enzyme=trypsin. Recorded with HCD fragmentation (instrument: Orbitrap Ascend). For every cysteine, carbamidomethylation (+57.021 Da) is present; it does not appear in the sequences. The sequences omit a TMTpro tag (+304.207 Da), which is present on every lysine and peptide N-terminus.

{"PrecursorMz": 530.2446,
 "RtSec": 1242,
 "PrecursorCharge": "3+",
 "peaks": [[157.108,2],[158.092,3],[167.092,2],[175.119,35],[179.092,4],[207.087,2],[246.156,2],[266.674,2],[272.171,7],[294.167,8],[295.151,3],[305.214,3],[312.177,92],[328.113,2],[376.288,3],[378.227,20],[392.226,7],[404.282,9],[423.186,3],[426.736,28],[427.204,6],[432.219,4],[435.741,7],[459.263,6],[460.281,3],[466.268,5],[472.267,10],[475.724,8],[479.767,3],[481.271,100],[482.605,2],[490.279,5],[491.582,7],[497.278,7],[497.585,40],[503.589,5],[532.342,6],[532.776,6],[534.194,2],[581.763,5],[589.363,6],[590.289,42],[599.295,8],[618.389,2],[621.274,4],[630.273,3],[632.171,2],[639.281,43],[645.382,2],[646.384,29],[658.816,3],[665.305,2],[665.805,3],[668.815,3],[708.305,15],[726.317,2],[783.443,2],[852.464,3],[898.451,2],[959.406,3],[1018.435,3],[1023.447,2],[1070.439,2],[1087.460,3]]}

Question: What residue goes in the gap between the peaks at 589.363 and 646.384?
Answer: Spacing 57.021 -> glycine (G), residue mass 57.021.

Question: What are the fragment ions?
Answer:
175.119 → y1
312.177 → y2
427.204 → y3
639.281 → y5
404.282 → b1
532.342 → b2
589.363 → b3
646.384 → b4
783.443 → b5
392.226 → b5²⁺
475.724 → b6²⁺
581.763 → b8²⁺
157.108 → y1-H2O
158.092 → y1-NH3
294.167 → y2-H2O
295.151 → y2-NH3
621.274 → y5-H2O
708.305 → y6-H3PO4
423.186 → y7-H3PO4²⁺
959.406 → y9-H3PO4
1087.460 → y10-H3PO4
852.464 → b6-H3PO4
426.736 → b6-H3PO4²⁺
532.776 → b8-H3PO4²⁺
590.289 → b9-H3PO4²⁺
630.273 → b9-H2O²⁺
658.816 → b10-H3PO4²⁺
376.288 → a1
618.389 → a4
497.585 → prec-H3PO4³⁺
328.113 → internal PDD
305.214 → whole tag

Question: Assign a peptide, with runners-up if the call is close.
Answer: VQGGHS[Phospho]PDDHR
Certainty: 0.99
Other possibilities: n/a